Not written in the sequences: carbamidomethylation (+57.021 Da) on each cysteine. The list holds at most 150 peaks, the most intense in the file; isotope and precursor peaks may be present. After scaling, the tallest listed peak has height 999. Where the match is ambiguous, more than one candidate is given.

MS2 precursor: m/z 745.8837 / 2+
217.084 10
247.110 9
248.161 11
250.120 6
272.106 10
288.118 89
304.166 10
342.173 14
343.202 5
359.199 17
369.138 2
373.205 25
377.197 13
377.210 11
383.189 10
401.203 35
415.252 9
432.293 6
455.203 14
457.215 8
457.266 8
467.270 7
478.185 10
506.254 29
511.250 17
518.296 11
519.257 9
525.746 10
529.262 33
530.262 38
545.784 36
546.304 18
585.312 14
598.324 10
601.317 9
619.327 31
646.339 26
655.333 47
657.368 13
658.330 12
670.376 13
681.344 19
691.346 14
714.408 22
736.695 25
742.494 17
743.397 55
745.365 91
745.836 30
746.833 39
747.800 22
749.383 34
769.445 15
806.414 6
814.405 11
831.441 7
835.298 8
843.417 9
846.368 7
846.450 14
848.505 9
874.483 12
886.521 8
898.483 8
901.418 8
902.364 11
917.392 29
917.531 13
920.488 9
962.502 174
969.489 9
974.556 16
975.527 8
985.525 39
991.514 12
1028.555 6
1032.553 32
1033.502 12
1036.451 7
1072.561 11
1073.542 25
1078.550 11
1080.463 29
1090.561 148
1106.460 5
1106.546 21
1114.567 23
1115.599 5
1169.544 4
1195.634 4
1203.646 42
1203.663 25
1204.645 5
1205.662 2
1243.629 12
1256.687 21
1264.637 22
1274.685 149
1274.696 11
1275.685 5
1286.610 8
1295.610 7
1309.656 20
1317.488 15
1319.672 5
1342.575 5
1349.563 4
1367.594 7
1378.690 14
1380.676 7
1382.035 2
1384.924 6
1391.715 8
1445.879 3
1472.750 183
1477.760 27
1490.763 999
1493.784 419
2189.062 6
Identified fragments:
y2 +TK 248.161
y3 +E 377.197
y4 +E 506.254
y5 +L 619.327
y7 +K[+86.0368]E 962.502
y8 +Q 1090.561
y8^2+ 545.784
y9 +I 1203.646
y10 +A 1274.685
b2 +SE 217.084
b3 +A 288.118
b4 +I 401.203
b5 +Q 529.262
b6 +K[+86.0368] 743.397
b8 +EL 985.525
b9 +E 1114.567
y3-18 359.199
y5-18 601.317
y8-18 1072.561
y8-17 1073.542
y10-18 1256.687
b4-18 383.189
b5-18 511.250
parent 1490.763
internal K[+86.0368]EL 457.266
y9 isotope 1204.645
y10 isotope 1275.685
Interpretation: SEAIQK[+86.0368]ELEETK
Assignment confidence: probable
Alternative assignments: none
PTMs: hydroxyisobutyrylation on K6; Elemental formula: C63H107N15O26; Theoretical neutral mass: 1489.7512 Da; Precursor mass error: +1.1 ppm; Backbone bonds with an ion: 9 of 11; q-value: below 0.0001; Protein match: SUN domain-containing protein 1 (Sun1, Q9D666); Protein positions: 584-595; Measured neutral mass: 1489.753 Da

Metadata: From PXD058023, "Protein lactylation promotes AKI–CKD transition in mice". The sample is from Mus musculus. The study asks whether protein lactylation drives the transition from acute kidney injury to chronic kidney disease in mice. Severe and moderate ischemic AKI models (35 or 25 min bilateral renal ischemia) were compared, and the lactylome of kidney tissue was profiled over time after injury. The sample: material: kidney. The proteins were cleaved with trypsin. Instrument used: timsTOF Pro. Fragment peaks have been charge-reduced to 1+ wherever their charge could be determined.